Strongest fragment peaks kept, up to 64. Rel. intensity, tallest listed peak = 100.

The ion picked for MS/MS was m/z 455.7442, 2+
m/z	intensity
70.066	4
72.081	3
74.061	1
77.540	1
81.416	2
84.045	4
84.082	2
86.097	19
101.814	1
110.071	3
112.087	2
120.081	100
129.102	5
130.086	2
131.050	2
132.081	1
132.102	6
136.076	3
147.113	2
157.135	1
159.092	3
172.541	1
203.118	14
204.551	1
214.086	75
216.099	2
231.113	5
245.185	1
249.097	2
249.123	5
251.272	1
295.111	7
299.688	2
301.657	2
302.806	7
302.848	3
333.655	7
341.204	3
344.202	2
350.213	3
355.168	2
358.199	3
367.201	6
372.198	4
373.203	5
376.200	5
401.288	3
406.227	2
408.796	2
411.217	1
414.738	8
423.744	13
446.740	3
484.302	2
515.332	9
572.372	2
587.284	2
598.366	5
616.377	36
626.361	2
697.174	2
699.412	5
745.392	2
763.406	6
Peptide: FM(+15.99)TNRLL
Assignment confidence: confident, 99%
Could also be: -
Modified residues: oxidation on M2 | Formula: C40H67N11O11S | Calculated mass: 909.4742 Da | Bonds covered: 6 of 6 | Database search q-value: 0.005 | Neutral mass: 909.474 Da | Specificity: one end was not made by the enzyme | Stretches of unproven order: none
Peak labels:
mz,ion
132.102,y1 +L
245.185,y2 +L
401.288,y3 +R
515.332,y4 +N
616.377,y5 +T
763.406,y6 +M(+15.99)
295.111,b2 +FM(+15.99)
333.655,b5^2 +TNR
598.366,y5-18
299.688,y5-18^2
699.412,y6-64
373.203,y6-18^2
231.113,b2-64
423.744,precursor-64^2
446.740,precursor-18^2
216.099,internal-TN
372.198,internal-TNR
74.061,imm. T
86.097,imm. L/I
112.087,imm. R-17
120.081,imm. F

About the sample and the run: The sample was obtained from Mus musculus. For digestion, trypsin was used. Fragmentation was carried out by HCD, with Q Exactive HF-X as the instrument.